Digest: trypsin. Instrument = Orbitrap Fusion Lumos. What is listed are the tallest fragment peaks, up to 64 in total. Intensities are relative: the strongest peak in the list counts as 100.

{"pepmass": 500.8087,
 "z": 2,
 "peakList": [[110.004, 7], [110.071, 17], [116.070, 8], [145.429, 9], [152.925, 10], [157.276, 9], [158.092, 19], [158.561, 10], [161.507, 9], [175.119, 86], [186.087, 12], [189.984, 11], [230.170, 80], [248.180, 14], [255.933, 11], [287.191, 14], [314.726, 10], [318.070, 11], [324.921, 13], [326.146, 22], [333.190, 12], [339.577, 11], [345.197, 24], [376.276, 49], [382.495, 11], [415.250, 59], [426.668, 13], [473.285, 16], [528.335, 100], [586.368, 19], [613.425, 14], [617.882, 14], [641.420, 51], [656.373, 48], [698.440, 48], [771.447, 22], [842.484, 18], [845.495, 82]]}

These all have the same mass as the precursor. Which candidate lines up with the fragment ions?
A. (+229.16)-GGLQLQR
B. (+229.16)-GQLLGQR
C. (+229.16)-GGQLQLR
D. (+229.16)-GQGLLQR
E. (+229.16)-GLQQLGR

Answer: B ((+229.16)-GQLLGQR). b and y ions matched: 3 for A, 8 for B, 2 for C, 5 for D and 4 for E.

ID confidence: 95%
Ion assignments: 528.335 b3; 175.119 y1; 230.170 tag ion; 415.250 b2; 641.420 b4; 698.440 b5; 158.092 y1-NH3; 586.368 y5; 473.285 y4; 613.425 a4; 287.191 b1; 186.087 internal GQ